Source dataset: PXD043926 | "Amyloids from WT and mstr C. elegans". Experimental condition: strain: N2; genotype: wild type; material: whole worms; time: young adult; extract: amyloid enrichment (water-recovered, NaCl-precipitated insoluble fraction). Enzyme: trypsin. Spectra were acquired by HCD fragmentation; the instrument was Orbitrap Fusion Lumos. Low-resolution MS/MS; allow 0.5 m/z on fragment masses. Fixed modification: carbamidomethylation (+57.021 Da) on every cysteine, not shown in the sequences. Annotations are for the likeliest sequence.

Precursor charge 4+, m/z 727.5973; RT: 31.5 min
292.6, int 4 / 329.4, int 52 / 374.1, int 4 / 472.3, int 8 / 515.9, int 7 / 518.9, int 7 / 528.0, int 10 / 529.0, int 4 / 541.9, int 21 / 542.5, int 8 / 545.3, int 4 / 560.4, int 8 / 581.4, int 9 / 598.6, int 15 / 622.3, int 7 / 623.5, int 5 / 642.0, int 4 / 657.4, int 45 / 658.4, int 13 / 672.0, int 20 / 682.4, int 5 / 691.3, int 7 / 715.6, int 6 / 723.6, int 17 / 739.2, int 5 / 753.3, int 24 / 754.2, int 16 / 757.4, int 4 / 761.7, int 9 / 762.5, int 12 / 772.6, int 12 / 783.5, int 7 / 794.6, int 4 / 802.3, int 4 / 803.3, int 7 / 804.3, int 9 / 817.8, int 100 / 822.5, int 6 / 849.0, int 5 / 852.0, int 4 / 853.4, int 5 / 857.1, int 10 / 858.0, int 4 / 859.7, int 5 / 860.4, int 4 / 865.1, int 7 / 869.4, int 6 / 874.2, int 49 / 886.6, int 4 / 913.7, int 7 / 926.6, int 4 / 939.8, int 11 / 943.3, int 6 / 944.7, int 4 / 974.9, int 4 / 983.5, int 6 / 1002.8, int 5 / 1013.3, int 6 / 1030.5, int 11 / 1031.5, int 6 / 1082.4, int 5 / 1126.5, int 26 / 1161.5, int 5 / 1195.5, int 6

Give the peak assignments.
b13(2+) = 817.8, y6(2+) = 329.4, b14(2+) = 874.2, y6 = 657.4, b12(2+) = 753.3, b9(2+) = 541.9, b11(2+) = 672.0, precursor-18(4+) = 723.6, b10(2+) = 598.6, y6 iso1 = 658.4, y7 = 772.6, b15(2+) = 939.8, y10 = 1030.5, y15(2+) = 857.1, y11(2+) = 581.4, y5 = 560.4, b6 = 622.3, y16(2+) = 913.7, y10 iso1 = 1031.5, b10 = 1195.5, y11 = 1161.5, b9 = 1082.4, y8 = 886.6

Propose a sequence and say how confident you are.
[Gln->pyro-Glu]-QAPGERCYHIFYQIMSGNDPSLRGK (99%)